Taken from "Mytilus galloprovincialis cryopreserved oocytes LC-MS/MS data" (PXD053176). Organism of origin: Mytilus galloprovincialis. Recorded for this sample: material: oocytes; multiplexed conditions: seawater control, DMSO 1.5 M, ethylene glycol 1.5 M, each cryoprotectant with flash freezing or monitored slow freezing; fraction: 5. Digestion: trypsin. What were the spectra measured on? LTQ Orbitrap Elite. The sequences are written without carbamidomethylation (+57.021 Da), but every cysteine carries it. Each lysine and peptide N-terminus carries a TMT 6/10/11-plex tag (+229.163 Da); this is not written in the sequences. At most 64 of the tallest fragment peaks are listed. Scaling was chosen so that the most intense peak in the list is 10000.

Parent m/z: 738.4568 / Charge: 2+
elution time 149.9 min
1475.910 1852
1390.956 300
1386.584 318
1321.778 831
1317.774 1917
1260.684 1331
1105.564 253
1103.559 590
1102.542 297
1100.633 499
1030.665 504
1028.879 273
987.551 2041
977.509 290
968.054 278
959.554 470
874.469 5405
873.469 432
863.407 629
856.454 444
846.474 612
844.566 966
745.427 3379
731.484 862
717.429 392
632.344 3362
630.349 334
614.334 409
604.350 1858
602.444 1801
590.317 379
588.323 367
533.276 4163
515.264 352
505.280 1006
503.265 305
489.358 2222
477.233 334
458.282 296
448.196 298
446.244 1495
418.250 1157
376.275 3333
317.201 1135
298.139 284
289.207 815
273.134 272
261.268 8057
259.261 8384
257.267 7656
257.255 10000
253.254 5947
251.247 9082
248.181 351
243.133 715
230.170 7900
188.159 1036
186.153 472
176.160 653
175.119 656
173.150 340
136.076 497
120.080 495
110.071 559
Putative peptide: SQ[+0.9840]SVLELLK
Match probability: 99%
Modified residues: deamidation on Q2
Elemental formula: C61[13C]8H120N12[15N]2O20
Theoretical neutral mass: 1474.9012 Da
Error: -1.5 ppm
Source protein: Vitellogenin (MGAL_10B083961, A0A8B6F3S5)
Marked peaks: y1 at 376.275, y2 at 489.358, y3 at 602.444, y4 at 731.484, y5 at 844.566, y7 at 1030.665, b1 at 317.201, b2 at 446.244, b3 at 533.276, b4 at 632.344, b5 at 745.427, b6 at 874.469, b7 at 987.551, b8 at 1100.633, b3-H2O at 515.264, b4-H2O at 614.334, b6-H2O at 856.454, a1 at 289.207, a2 at 418.250, a3 at 505.280, a4 at 604.350, a5 at 717.429, a6 at 846.474, a7 at 959.554, p at 1475.910, whole tag at 230.170